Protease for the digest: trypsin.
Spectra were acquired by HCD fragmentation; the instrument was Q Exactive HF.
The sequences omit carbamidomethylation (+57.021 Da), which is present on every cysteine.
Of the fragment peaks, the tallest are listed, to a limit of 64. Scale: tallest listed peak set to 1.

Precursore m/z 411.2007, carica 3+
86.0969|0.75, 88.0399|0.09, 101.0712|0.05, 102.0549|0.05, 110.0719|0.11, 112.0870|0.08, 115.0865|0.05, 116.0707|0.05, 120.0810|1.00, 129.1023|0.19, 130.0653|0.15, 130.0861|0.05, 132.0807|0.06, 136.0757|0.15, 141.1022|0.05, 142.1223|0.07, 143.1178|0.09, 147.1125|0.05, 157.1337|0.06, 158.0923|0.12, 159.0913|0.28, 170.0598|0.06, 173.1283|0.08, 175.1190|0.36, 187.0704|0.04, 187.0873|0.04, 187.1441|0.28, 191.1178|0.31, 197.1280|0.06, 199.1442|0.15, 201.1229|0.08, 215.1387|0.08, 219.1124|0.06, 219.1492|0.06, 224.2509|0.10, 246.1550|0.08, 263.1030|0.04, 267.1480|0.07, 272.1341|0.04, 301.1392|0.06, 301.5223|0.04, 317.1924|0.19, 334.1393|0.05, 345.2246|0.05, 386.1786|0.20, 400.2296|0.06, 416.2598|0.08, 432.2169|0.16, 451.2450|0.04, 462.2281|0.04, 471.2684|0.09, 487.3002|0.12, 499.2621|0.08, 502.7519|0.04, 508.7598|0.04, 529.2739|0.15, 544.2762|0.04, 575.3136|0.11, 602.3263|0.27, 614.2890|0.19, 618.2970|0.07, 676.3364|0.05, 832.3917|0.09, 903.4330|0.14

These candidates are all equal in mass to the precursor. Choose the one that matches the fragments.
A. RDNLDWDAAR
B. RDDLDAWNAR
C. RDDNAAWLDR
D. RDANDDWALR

A fits best. Count of matched b and y ions: 9 for A, 3 for B, 2 for C and 2 for D.

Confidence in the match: high
Peaks accounted for: imm(L/I) at 86.0969 | imm(D) at 88.0399 | imm(R-NH3) at 112.0870 | y1-NH3+ at 158.0923 | imm(W) at 159.0913 | y1+ at 175.1190 | y2+ at 246.1550 | b2+ at 272.1341 | y5-NH3++ at 301.1392 | y3+ at 317.1924 | b3+ at 386.1786 | y4+ at 432.2169 | a4+ at 471.2684 | b4+ at 499.2621 | b5+ at 614.2890 | y5+ at 618.2970